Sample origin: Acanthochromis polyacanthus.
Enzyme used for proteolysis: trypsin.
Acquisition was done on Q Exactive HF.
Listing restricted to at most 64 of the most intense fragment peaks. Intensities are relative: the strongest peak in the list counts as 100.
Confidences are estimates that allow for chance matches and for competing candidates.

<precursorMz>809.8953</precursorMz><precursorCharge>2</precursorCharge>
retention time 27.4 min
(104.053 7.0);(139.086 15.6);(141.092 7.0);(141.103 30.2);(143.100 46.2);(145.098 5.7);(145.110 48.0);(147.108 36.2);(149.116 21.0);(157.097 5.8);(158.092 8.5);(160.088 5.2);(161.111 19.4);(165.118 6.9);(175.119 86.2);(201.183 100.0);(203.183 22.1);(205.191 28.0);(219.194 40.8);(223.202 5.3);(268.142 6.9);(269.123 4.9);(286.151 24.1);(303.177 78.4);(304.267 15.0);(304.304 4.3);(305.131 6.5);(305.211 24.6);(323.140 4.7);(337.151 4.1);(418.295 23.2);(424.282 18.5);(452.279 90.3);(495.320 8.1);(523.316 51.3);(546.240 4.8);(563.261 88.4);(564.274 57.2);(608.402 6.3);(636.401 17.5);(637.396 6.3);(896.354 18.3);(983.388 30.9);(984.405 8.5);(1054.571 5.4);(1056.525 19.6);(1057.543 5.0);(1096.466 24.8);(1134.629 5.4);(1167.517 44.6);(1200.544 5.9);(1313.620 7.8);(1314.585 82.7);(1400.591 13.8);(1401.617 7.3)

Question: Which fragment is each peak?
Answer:
y1	175.119
y2	303.177
y4	563.261
y7	896.354
y8	983.388
y9	1096.466
y10	1167.517
b1	452.279
b2	523.316
b3	636.401
b7	1056.525
y1-17	158.092
y2-17	286.151
y4-17	546.240
a1	424.282
a2	495.320
a3	608.402
M immonium	104.053
tag ion	305.211

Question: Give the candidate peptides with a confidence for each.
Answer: (itraq8)-FALSSMDMEQR (very strong, 99%)

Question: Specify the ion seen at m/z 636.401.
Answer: Peak m/z 636.401 -> b3: the first 3 residues (FAL), charge 1+.

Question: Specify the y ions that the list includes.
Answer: y1, y2, y4, y7, y8, y9 and y10.